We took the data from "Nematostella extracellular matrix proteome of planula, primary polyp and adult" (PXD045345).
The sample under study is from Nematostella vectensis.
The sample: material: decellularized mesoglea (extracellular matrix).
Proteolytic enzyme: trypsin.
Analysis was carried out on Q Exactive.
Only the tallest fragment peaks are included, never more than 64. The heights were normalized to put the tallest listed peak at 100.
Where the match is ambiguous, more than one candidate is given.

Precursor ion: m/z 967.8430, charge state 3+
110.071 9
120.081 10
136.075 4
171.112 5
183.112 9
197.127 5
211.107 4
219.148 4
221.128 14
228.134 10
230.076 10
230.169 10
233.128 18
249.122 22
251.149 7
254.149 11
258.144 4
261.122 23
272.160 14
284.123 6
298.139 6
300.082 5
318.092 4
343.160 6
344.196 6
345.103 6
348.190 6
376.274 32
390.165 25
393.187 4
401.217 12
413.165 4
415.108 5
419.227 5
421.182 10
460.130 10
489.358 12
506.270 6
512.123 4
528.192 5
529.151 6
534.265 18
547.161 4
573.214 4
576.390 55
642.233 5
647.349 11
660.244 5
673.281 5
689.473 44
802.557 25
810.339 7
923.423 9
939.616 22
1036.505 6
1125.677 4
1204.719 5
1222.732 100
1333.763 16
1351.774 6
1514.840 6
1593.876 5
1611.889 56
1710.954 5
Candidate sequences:
1) INDDDSLGITFVPYEPGEHLISIK(+229.16) | 99%
PTMs: a TMT 6/10/11-plex tag on K24
Elemental formula: C129[13C]4H206N29[15N]O42
Calculated monoisotopic mass: 2900.5010 Da
Matched intensity: 89%
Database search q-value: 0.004
Source protein: Calponin-homology (CH) domain-containing protein (NEMVEDRAFT_v1g239614, A7RNL3)
Protein positions: 2203-2226
Neutral mass: 2900.507 Da
Ions assigned:
110.071 9 imm. H
120.081 10 imm. F
136.075 4 imm. Y
171.112 5 internal LG
183.112 9 ?
197.127 5 internal VP
211.107 4 b_2-NH3
219.148 4 ?
221.128 14 internal TF-CO
228.134 10 b_2
230.076 10 internal ND
230.169 10 tag ion
233.128 18 internal PY-CO
249.122 22 internal TF
251.149 7 internal HL
254.149 11 internal GIT-H2O
258.144 4 internal SLG
261.122 23 internal PY
272.160 14 internal GIT
284.123 6 internal EPG
298.139 6 ?
300.082 5 internal DDS-H2O
318.092 4 internal DDS
343.160 6 b_3
344.196 6 internal FVP
345.103 6 internal NDD
348.190 6 internal TFV
376.274 32 y_1
390.165 25 internal PYE
393.187 4 ?
401.217 12 ?
413.165 4 internal EPGE
415.108 5 ?
419.227 5 internal GITF
421.182 10 internal PGEH
460.130 10 internal NDDD
489.358 12 y_2
506.270 6 ?
512.123 4 ?
528.192 5 ?
529.151 6 ?
534.265 18 internal PGEHL
547.161 4 ?
573.214 4 b_5
576.390 55 y_3
642.233 5 b_6-H2O
647.349 11 internal PGEHLI
660.244 5 b_6
673.281 5 internal PYEPGE
689.473 44 y_4
802.557 25 y_5
810.339 7 ?
923.423 9 ?
939.616 22 y_6
1036.505 6 ?
1125.677 4 y_8
1204.719 5 y_9-H2O
1222.732 100 y_9
1333.763 16 y_10-H2O
1351.774 6 y_10
1514.840 6 y_11
1593.876 5 y_12-H2O
1611.889 56 y_12
1710.954 5 y_13